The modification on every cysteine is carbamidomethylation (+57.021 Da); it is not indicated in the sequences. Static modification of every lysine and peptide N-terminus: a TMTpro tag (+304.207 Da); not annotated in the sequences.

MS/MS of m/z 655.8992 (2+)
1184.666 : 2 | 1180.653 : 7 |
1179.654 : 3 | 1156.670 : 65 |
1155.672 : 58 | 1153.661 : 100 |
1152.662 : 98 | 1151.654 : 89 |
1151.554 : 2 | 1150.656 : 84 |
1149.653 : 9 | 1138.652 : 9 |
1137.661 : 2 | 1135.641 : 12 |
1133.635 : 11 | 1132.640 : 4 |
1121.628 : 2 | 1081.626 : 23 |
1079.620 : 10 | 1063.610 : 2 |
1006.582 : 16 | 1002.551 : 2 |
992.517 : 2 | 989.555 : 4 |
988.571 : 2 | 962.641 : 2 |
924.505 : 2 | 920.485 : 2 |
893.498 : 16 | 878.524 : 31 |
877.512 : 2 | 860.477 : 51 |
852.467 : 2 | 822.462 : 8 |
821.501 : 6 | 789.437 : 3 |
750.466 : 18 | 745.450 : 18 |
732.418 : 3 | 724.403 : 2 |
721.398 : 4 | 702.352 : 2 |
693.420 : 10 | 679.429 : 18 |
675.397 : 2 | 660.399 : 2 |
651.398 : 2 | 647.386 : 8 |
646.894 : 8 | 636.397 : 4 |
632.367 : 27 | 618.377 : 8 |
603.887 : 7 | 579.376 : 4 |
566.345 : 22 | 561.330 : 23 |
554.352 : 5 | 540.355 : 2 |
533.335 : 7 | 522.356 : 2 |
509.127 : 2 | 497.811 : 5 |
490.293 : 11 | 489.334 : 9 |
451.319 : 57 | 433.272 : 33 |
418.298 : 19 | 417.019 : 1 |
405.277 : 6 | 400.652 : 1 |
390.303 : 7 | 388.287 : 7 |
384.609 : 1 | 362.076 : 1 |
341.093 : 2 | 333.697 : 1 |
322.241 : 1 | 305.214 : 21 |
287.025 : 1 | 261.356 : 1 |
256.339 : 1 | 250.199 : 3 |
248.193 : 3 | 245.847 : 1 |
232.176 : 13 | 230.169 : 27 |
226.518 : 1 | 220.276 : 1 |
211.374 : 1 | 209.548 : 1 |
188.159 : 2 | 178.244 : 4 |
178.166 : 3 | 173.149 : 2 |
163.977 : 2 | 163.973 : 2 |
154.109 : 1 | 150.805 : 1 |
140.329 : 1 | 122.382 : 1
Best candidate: LAEGNAK
Estimated probability: 60%
Could also be: ALEGNAK 15%
Observed mass: 1309.784 Da
Peak annotations (top candidate): 305.214 = intact tag, 390.303 = a_1, 418.298 = b_1, 451.319 = y_1, 489.334 = b_2, 522.356 = y_2, 618.377 = b_3, 636.397 = y_3, 646.894 = prec-H2O^2, 647.386 = prec-NH3^2, 675.397 = b_4, 693.420 = y_4, 789.437 = b_5, 822.462 = y_5, 860.477 = b_6, 893.498 = y_6

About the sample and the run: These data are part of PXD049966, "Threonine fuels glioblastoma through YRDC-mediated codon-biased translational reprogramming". Species sampled: Homo sapiens. Recorded for this sample: strain: GSC456; material: glioblastoma stem cells; health: glioblastoma; fraction: 04. Protease for the digest: trypsin. MS/MS on Orbitrap Fusion Lumos, fragmentation by HCD.